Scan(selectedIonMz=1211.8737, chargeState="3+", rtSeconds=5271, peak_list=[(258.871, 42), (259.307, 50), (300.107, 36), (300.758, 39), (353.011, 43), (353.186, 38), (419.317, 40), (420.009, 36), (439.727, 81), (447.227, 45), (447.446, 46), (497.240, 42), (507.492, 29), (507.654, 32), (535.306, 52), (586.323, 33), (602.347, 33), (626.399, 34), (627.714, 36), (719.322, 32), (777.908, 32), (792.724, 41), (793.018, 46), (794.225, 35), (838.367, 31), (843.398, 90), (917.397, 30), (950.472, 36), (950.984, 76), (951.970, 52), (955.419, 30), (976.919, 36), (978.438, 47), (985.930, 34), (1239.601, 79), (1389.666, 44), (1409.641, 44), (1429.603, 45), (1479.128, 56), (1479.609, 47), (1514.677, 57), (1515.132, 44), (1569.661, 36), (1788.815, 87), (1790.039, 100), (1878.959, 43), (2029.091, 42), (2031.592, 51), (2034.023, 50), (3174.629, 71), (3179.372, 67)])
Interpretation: KADYQAVDDEIEAN(deam)LEEFDISEDDIDDGFRR [0.40]
Neutral mass: 3632.599 Da
Assigned peaks: 439.727 [y7(2+)], 1514.677 [y26(2+)], 1479.128 [y25(2+)], 535.306 [y4], 1429.603 [y24(2+)], 497.240 [y8(2+)], 1569.661 [b28-H2O(2+)], 719.322 [y12(2+)]

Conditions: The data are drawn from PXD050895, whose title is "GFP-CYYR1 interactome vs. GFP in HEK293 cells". Sample source (organism): Homo sapiens. The sample: strain: HEK293; material: cell lysate; extract: GFP-Trap affinity pull-down. The protease here was trypsin. Instrument used: Q Exactive HF-X. Fragmentation used: HCD.